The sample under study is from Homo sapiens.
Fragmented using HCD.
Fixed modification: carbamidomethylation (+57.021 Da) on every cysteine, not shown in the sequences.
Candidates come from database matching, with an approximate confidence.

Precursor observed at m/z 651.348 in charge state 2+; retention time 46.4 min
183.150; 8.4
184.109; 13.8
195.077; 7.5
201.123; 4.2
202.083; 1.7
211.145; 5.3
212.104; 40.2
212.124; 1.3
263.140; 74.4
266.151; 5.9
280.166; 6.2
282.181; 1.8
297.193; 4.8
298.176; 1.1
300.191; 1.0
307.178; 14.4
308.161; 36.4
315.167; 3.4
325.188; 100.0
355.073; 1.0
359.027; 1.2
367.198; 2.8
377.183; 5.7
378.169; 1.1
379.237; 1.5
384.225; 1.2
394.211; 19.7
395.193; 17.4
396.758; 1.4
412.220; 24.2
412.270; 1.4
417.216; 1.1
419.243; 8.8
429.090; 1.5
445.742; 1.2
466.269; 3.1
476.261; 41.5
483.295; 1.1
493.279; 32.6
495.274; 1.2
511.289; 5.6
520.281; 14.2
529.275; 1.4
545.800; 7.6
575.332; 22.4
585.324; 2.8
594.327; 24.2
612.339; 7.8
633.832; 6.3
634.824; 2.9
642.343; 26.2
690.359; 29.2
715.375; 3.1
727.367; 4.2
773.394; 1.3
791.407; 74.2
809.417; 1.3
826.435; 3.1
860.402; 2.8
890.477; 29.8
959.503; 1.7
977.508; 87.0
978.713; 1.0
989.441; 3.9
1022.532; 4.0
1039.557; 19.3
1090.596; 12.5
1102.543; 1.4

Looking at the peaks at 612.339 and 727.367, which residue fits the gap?
The interval measures 115.028 and matches aspartate (D), residue mass 115.027.

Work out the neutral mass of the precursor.
By the relation M = (m/z − 1.00728) × 2, M is 1300.681 Da.

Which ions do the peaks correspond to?
263.140 -> y2 +PF; 419.243 -> y3 +R; 476.261 -> y4 +G; 575.332 -> y5 +V; 690.359 -> y6 +D; 791.407 -> y7 +T; 890.477 -> y8 +V; 445.742 -> y8++; 977.508 -> y9 +S; 1090.596 -> y10 +I; 545.800 -> y10++; 594.327 -> y11++ +P; 212.104 -> b2 +NP; 325.188 -> b3 +I; 412.220 -> b4 +S; 511.289 -> b5 +V; 612.339 -> b6 +T; 727.367 -> b7 +D; 826.435 -> b8 +V; 1039.557 -> b10 +GR; 520.281 -> b10++; 773.394 -> y7-H2O; 959.503 -> y9-H2O; 585.324 -> y11-H2O++; 195.077 -> b2-NH3; 307.178 -> b3-H2O; 308.161 -> b3-NH3; 394.211 -> b4-H2O; 395.193 -> b4-NH3; 493.279 -> b5-H2O; 1022.532 -> b10-NH3; 184.109 -> a2; 297.193 -> a3; 384.225 -> a4; 483.295 -> a5; 642.343 -> prec-H2O++; 183.150 -> internal PI-CO; 201.123 -> internal IS; 211.145 -> internal PI; 280.166 -> internal PIS-H2O; 282.181 -> internal ISV-H2O; 298.176 -> internal PIS; 300.191 -> internal ISV

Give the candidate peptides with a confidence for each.
NPISVTDVGRPF
Confidence: 0.99

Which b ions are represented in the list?
b2, b3, b4, b5, b6, b7, b8 and b10.

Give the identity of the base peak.
m/z 325.188 is identified as b3, representing the first 3 residues (NPI), charge 1+.